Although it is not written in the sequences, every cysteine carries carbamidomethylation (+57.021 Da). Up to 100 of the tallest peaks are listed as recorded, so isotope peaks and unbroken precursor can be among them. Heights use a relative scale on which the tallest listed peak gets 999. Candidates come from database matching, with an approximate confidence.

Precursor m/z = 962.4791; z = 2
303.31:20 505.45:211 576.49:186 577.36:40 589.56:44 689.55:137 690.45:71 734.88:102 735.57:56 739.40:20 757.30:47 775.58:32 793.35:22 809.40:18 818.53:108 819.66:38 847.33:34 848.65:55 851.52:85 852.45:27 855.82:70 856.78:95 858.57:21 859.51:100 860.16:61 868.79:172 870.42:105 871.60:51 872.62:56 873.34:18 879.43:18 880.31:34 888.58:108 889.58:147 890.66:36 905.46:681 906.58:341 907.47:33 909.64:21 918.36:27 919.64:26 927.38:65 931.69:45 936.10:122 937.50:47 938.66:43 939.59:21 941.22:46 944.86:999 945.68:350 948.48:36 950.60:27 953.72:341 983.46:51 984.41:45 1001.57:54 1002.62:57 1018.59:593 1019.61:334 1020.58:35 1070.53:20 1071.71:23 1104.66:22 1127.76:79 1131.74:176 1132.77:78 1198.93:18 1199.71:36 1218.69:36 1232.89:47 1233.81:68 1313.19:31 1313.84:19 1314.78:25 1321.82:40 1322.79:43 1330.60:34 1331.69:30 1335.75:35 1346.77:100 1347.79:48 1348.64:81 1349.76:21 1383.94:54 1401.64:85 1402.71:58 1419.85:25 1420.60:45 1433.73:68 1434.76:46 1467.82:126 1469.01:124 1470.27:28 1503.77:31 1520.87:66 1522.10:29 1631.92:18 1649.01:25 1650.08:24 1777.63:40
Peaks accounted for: 505.45 -> y4, 576.49 -> y5 +A, 689.55 -> y6 +L, 818.53 -> y7 +E, 905.46 -> y8 +S, 1018.59 -> y9 +I, 1131.74 -> y10 +I, 1232.89 -> y11 +T, 1346.77 -> y12 +N, 1433.73 -> y13 +S, 868.79 -> y16^2 +TNS, 793.35 -> b8, 1348.64 -> b13, 1419.85 -> b14 +A, 1649.01 -> b16 +TQ, 859.51 -> y16-H2O^2, 775.58 -> b8-H2O, 889.58 -> b9-NH3, 1002.62 -> b10-NH3, 1218.69 -> b12-NH3, 1330.60 -> b13-H2O, 1401.64 -> b14-H2O, 1631.92 -> b16-NH3, 888.58 -> b9-H2O or y8-NH3, 953.72 -> p-H2O^2, 577.36 -> y5 M+1, 690.45 -> y6 M+1, 819.66 -> y7 M+1, 890.66 -> b9-NH3 M+1, 1132.77 -> y10 M+1, 1347.79 -> y12 M+1, 1349.76 -> b13 M+1, 1434.76 -> y13 M+1, 1650.08 -> b16 M+1
First choice: TSTNSSNTIISELATQEK, probability 0.99
Modified residues: none
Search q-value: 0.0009
Taxon: Saccharomyces cerevisiae
Measured neutral mass: 1922.944 Da
Residues the ladder does not order: T1-S2, T3-S5, T15-Q16, E17-K18

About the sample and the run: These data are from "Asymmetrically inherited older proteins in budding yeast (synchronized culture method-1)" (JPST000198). In terms of species, the sample is from Saccharomyces cerevisiae. Sample details: material: mother cells; treatment: alpha-factor synchronization; time: one cell cycle after G1 release; fraction: fraction 5. enzyme=trypsin. Instrument used: LTQ Orbitrap. Fragment tolerance: 0.5 m/z.